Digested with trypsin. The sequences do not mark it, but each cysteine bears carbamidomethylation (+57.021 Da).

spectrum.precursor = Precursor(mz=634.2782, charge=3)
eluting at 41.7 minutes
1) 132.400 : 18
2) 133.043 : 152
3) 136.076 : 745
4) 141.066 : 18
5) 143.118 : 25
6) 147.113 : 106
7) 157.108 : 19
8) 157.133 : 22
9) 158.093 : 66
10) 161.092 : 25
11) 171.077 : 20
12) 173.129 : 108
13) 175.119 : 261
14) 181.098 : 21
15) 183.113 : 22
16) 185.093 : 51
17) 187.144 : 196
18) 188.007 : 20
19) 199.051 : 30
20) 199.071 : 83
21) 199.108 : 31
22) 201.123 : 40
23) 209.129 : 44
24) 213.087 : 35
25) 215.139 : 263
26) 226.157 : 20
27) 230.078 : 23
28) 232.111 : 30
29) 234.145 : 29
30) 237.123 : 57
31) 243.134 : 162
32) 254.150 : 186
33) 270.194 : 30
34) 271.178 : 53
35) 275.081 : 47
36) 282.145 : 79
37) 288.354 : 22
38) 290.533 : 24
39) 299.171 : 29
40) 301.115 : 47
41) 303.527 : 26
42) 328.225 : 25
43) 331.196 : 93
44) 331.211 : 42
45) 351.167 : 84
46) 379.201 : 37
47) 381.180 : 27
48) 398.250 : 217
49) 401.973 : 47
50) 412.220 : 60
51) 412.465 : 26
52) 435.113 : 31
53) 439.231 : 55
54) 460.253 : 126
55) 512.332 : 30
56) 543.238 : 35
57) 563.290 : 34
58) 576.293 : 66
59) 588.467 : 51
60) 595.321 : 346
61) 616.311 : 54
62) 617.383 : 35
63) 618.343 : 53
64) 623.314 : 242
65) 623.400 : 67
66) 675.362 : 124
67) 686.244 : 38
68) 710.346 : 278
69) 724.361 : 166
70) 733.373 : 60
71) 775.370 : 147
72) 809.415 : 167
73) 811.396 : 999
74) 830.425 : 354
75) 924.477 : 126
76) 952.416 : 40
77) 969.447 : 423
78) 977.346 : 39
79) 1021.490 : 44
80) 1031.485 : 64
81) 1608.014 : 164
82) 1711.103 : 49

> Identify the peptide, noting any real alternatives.
LEDGQCNCLSTYEGVR
Reliability: secure

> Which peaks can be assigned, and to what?
y7 = 811.396; imm(Y) = 136.076; a2 = 215.139; y1 = 175.119; y5 = 623.314; y6 = 724.361; b2 = 243.134; imm(C(cam)) = 133.043; y8 = 924.477; y4 = 460.253; y1-NH3 = 158.093; internal-DGQ = 301.115; y3 = 331.211; b8 = 977.346; b6-NH3 = 686.244; b5 = 543.238; internal-CNC = 435.113; y1-H2O = 157.108

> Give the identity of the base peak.
The ion y7 accounts for m/z 811.396: the last 7 residues (STYEGVR), charge 1+.

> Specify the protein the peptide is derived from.
Laminin subunit alpha-1 (A0A5K4FDV5), residues 1062 to 1077.

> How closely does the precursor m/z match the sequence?
The computed m/z is 634.2770; the error is therefore +1.9 ppm.

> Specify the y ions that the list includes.
y1, y3, y4, y5, y6, y7 and y8.